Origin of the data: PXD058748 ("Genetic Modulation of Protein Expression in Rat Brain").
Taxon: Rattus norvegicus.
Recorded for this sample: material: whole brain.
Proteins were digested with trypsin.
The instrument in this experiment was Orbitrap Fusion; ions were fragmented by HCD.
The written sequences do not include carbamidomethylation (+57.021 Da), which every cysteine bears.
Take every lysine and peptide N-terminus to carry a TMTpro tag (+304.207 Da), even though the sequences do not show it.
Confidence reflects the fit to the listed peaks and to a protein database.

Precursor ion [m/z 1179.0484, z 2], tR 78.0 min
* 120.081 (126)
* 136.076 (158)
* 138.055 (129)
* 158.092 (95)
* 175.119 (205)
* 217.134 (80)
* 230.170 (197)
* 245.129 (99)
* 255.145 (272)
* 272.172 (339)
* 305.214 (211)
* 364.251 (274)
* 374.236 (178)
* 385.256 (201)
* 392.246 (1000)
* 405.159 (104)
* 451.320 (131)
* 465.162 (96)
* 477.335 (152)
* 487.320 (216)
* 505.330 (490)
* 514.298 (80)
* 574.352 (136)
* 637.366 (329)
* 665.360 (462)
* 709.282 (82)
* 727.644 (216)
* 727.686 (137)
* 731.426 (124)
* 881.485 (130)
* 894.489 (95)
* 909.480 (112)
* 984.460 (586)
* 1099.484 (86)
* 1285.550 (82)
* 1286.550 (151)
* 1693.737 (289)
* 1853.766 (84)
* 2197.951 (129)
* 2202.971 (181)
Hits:
#1 SLCPFYGEDFYCEIPR: almost certain, 99%
Modifications: only the fixed ones; Molecular formula: C101[13C]7H154N22[15N]2O31S2; Theoretical neutral mass: 2356.0829 Da; Precursor mass error: -0.3 ppm; Explained intensity: 74%; Cleavages seen: 11 of 15; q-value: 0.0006; From protein: Ras GTPase-activating protein 3 (Rasa3, Q9QYJ2); Protein positions: 56-71; Taxon: Rattus norvegicus; Measured neutral mass: 2356.082 Da; Stretches of unproven order: P4-F5, G7-E8, F10-C12
Annotation:
  392.25 b1
  984.46 y7
  505.33 b2
  665.36 b3
  272.17 y2
  637.37 a3
  364.25 a1
  255.15 y2-NH3
  487.32 b2-H2O
  305.21 whole tag
  175.12 y1
  385.26 y3
  136.08 imm Y
  477.34 a2
  881.49 a5
  120.08 imm F
  909.48 b5
  405.16 int(CPF)
  245.13 int(PF)
  465.16 int(YGED)
  158.09 y1-NH3
  1099.48 y8
  1285.55 y10
  709.28 int(PFYGED)
  514.30 y4
  217.13 int(PF-CO)